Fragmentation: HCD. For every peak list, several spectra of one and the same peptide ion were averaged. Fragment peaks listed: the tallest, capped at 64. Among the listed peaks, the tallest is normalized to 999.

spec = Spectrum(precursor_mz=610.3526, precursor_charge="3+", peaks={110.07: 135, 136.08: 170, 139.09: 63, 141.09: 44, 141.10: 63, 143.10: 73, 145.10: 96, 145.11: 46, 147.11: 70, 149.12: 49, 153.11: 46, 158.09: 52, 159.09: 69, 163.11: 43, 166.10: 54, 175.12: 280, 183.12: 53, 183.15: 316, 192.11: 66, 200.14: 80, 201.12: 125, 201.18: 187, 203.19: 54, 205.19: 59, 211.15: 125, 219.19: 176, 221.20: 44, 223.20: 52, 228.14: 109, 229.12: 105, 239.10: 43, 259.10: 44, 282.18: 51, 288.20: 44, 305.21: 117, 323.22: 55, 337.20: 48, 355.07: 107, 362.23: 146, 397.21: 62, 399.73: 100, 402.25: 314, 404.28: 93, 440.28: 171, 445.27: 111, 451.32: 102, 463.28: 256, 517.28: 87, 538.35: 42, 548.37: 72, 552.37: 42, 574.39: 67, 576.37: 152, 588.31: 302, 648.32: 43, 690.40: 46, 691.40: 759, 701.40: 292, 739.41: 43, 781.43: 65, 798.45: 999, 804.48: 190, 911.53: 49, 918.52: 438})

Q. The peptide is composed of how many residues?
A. A total of 14 residues.

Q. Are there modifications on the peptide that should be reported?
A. Yes. Modification entry: an iTRAQ 8-plex tag on the N-terminus.

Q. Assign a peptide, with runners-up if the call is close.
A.
- (itraq8)-GTIDLNLPLADNLR, 99%

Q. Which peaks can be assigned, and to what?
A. 158.09 is y1-NH3; 175.12 is y1; 183.15 is internal-LP-CO; 200.14 is internal-LN-CO; 201.12 is internal-ID-CO; 211.15 is internal-LP; 228.14 is internal-LN; 229.12 is internal-ID; 282.18 is internal-PLA; 288.20 is y2; 305.21 is tag ion; 362.23 is b1; 397.21 is internal-PLAD; 399.73 is y7(2+); 402.25 is y3; 445.27 is b2-H2O; 463.28 is b2; 517.28 is y4; 548.37 is a3; 576.37 is b3; 588.31 is y5; 691.40 is b4; 701.40 is y6; 781.43 is y7-NH3; 798.45 is y7; 804.48 is b5; 911.53 is y8; 918.52 is b6

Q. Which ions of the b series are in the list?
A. b1, b2, b3, b4, b5 and b6.

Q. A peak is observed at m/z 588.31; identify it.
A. Ion: y5. m/z: 588.31. Corresponds to the last 5 residues (ADNLR), charge 1+.

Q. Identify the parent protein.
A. Fructose-1,6-bisphosphatase 1 class 2 (glpX, P0A9C9), residues 131 to 144.

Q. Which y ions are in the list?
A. y1, y2, y3, y4, y5, y6, y7 and y8.